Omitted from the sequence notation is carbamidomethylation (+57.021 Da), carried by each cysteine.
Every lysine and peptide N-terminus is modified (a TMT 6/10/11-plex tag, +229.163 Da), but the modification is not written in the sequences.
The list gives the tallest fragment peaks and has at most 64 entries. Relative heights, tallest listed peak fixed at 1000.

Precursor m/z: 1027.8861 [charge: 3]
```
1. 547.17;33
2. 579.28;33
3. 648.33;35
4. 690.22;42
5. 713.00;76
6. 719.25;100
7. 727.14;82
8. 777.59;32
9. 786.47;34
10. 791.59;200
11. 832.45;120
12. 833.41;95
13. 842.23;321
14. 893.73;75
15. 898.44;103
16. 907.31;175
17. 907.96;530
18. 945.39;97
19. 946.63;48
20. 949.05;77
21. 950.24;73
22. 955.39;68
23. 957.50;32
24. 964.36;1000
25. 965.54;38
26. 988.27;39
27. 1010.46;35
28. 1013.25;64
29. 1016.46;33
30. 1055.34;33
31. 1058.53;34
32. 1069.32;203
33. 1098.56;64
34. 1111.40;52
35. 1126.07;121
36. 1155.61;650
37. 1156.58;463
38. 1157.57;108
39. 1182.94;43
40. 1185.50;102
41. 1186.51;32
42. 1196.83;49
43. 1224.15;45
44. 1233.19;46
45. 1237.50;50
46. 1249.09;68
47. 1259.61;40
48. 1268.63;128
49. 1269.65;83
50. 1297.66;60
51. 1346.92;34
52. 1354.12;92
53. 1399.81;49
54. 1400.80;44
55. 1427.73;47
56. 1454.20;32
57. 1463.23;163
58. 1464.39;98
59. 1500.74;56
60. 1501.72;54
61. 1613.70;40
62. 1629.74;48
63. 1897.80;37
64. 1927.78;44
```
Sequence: CGSRPPPGFPGLETMLPLLLTAVSEGR
Confidence in the match: almost certain
Elemental formula: C134[13C]4H226N35[15N]O39S2; Calculated mass: 3080.6354 Da; Precursor error: +0.4 ppm; Explained intensity: 65%; Backbone bonds with an ion: 14 of 26; Neutral mass: 3080.636 Da; Order not shown by the fragments: G2-R4, P5-F9, P10-L12, T21-A22, V23-G26
Peak identities: y5 at 547.17; b4 at 690.22; y7 at 719.25; b12^2 at 727.14; b13^2 at 791.59; y8 at 832.45; b14^2 at 842.23; b15-18^2 or y26^3 at 898.44; b15^2 at 907.31; y9 at 945.39; y18^2 at 949.05; b16^2 or b7-17 at 964.36; a8 at 1010.46; y10 at 1058.53; b18^2 at 1069.32; b19^2 at 1126.07; y11 at 1155.61; y11+i at 1156.58; b9 at 1185.50; b9+i at 1186.51; y23^2 at 1196.83; y12 at 1268.63; y12+i at 1269.65; y26^2 at 1346.92; y13 at 1399.81; y13+i at 1400.80; b26^2 at 1454.20; y14 at 1500.74; y14+i at 1501.72; y15 at 1629.74

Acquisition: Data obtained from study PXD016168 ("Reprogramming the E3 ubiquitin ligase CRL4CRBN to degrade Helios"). Sample source (organism): Homo sapiens. Sample details: run type: fraction series; strain: Jurkat; material: cells; health: T-cell acute lymphoblastic leukemia cell line; time: 4 hours; tmt channels: vehicle (DMSO) x3, ALV1 1 µM, ALV2 1 µM; fraction: 6. Digestion protease: trypsin. Instrument: Orbitrap Fusion Lumos; fragmentation: CID. Fragment tolerance: 0.5 m/z.